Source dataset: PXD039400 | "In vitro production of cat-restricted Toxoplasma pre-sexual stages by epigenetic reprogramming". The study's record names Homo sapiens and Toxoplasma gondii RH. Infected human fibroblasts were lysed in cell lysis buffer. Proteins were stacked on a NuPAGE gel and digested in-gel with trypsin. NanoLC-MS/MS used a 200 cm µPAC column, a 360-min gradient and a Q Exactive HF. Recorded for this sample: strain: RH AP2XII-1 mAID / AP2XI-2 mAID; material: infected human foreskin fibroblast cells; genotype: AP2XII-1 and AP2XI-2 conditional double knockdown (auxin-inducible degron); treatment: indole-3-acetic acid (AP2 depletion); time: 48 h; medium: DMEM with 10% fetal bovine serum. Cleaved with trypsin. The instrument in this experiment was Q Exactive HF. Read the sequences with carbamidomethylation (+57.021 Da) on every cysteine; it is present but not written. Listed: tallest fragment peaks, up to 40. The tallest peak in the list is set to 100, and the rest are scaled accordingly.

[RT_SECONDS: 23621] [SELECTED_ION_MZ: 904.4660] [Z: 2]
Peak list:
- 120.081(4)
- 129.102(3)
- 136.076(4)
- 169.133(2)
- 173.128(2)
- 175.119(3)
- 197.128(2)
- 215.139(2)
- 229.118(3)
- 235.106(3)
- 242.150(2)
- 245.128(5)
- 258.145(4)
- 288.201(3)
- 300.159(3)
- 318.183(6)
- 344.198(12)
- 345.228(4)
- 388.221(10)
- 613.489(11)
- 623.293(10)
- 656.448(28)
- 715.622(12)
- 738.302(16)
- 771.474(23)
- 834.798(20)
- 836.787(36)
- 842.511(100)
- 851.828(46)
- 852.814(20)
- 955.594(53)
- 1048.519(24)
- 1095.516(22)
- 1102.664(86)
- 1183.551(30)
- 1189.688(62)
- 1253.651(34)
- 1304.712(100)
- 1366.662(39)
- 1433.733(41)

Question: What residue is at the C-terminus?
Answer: Arginine, i.e. R.

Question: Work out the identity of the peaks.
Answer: 175.119 = y1, 288.201 = y2, 345.228 = y3, 656.448 = y6, 771.474 = y7, 842.511 = y8, 955.594 = y9, 1102.664 = y10, 1189.688 = y11, 1304.712 = y12, 229.118 = internal-DL, 235.106 = internal-SF, 120.081 = immonium F

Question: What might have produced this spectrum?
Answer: SGETEDSFIADLVVGLR
How sure: 0.90

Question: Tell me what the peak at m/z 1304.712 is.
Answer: Ion y12 is the peak at m/z 1304.712: the last 12 residues (DSFIADLVVGLR), charge 1+.

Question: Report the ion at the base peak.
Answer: The ion y8 gives the peak at m/z 842.511; it corresponds to the last 8 residues (ADLVVGLR), charge 1+.

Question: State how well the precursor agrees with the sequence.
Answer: The error is +9.7 ppm relative to the theoretical m/z of 904.4573.